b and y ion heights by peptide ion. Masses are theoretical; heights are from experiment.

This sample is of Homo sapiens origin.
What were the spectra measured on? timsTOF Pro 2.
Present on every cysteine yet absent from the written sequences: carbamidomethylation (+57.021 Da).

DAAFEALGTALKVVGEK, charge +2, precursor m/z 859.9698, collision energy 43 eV
258.108=33 [b3]
276.155=37 [y2]
333.177=38 [y3]
405.177=56 [b4]
432.245=30 [y4]
531.314=54 [y5]
534.219=23 [b5]
605.257=100 [b6]
659.409=21 [y6]
718.341=64 [b7]
772.493=38 [y7]
775.362=33 [b8]
843.530=26 [y8]
876.410=61 [b9]
944.578=10 [y9]
1001.599=43 [y10]
1114.683=35 [y11]
1185.720=54 [y12]
1287.694=24 [b13]
1314.763=46 [y13]

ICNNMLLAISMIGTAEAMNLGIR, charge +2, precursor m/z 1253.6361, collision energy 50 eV
288.203=28 [y2]
345.224=45 [y3]
458.309=27 [y4]
502.208=100 [b4]
572.352=59 [y5]
633.248=51 [b5]
703.392=73 [y6]
746.332=28 [b6]
774.429=41 [y7]
859.416=59 [b7]
903.472=34 [y8]
930.454=48 [b8]
974.509=55 [y9]
1043.538=91 [b9]
1075.556=49 [y10]
1130.570=12 [b10]
1132.578=57 [y11]
1245.662=65 [y12]
1261.610=26 [b11]
1374.694=28 [b12]
1376.703=13 [y13]
1431.716=12 [b13]
1463.734=52 [y14]
1576.819=12 [y15]
1647.856=57 [y16]

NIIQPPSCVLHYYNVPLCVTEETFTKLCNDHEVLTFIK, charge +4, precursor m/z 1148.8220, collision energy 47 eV
228.134=46 [b2]
260.197=33 [y2]
341.218=73 [b3]
407.265=100 [y3]
425.258=95 [y7++]
469.277=62 [b4]
508.313=34 [y4]
621.397=33 [y5]
849.508=25 [y7]
899.951=28 [b15++]
986.567=30 [y8]
1048.030=25 [y17++]
1101.594=27 [y9]
1375.667=86 [y11]

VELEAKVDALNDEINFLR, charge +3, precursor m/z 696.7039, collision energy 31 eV
229.118=83 [b2]
288.203=52 [y2]
331.703=37 [y5++]
342.202=24 [b3]
435.271=52 [y3]
442.740=43 [b8++]
453.738=35 [y7++]
471.245=12 [b4]
478.258=26 [b9++]
534.800=47 [b10++]
542.282=12 [b5]
549.314=100 [y4]
591.822=46 [b11++]
649.335=76 [b12++]
662.398=54 [y5]
670.377=22 [b6]
769.445=58 [b7]
770.399=69 [b14++]
773.915=12 [y13++]
791.441=13 [y6]
809.433=12 [y14++]
873.955=65 [y15++]
884.472=23 [b8]
906.468=46 [y7]
930.497=51 [y16++]
955.509=26 [b9]
957.496=22 [b17++]
995.018=64 [y17++]
1020.511=46 [y8]
1068.594=28 [b10]
1133.595=34 [y9]
1182.636=11 [b11]
1204.632=53 [y10]
1297.663=11 [b12]
1319.659=40 [y11]
1426.706=11 [b13]
1617.859=27 [y14]

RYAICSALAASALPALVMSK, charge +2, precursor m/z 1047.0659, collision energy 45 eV
745.428=90 [y7]
1016.581=22 [y10]
1235.620=41 [b12]
1348.704=75 [b13]
1516.794=100 [b15]

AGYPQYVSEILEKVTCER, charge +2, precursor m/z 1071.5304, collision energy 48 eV
389.182=94 [b4]
517.241=75 [b5]
565.240=80 [y4]
779.372=100 [b7]
792.403=47 [y6]
921.446=75 [y7]
1478.753=49 [b13]

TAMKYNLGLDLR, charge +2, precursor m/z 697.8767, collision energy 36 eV
288.203=44 [y2]
403.230=72 [y3]
573.336=44 [y5]
595.291=100 [b5]
686.420=47 [y6]
709.334=34 [b6]
800.462=29 [y7]
963.526=32 [y8]
992.523=24 [b9]
1091.621=79 [y9]
1107.550=48 [b10]
1222.661=51 [y10]
1293.698=13 [y11]

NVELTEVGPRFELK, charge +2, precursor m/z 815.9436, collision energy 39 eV
260.197=100 [y2]
343.161=87 [b3]
456.245=53 [b4]
557.293=44 [b5]
686.336=26 [b6]
785.404=12 [b7]
789.462=49 [y6]
846.483=45 [y7]
945.552=47 [y8]
1074.594=12 [y9]
1175.642=31 [y10]
1242.648=45 [b11]
1288.726=48 [y11]
1417.769=64 [y12]